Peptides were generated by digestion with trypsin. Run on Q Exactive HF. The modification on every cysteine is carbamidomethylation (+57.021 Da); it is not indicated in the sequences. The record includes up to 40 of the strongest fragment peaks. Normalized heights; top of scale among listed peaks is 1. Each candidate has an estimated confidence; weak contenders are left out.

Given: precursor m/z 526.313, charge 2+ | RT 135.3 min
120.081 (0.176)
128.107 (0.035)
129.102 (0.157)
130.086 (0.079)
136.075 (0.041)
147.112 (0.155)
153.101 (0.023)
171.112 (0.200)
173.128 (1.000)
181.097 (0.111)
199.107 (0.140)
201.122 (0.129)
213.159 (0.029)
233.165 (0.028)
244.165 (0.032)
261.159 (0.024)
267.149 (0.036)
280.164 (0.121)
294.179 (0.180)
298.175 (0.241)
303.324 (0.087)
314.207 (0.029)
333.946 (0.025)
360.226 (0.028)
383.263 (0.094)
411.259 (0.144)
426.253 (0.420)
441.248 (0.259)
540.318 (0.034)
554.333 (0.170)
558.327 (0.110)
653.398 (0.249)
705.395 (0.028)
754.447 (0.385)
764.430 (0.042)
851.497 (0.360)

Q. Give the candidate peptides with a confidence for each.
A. SIPTVIFFK
Confidence: firm
Alternatives: none close

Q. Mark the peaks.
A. 120.081 = immonium F | 129.102 = y1-H2O | 130.086 = y1-NH3 | 147.112 = y1 | 171.112 = int(PT-CO) | 173.128 = a2 | 181.097 = int(PT-H2O) | 199.107 = int(PT) | 201.122 = b2 | 213.159 = int(VI) | 233.165 = int(IF-CO) | 261.159 = int(IF) | 280.164 = b3-H2O | 294.179 = y2 | 298.175 = b3 | 314.207 = int(TVI) | 360.226 = int(VIF) | 411.259 = int(IPTV) | 426.253 = y7^2 | 441.248 = y3 | 554.333 = y4 | 558.327 = int(PTVIF) | 653.398 = y5 | 705.395 = int(PTVIFF) | 754.447 = y6 | 851.497 = y7

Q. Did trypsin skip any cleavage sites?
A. None.

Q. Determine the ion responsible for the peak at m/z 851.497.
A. The peak at m/z 851.497 is assigned to y7, which represents the last 7 residues (PTVIFFK), charge 1+.

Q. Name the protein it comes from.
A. Thioredoxin (trx, B9L6C3, Nautilia profundicola), residues 72 to 80.

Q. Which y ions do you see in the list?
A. y1, y2, y3, y4, y5, y6 and y7.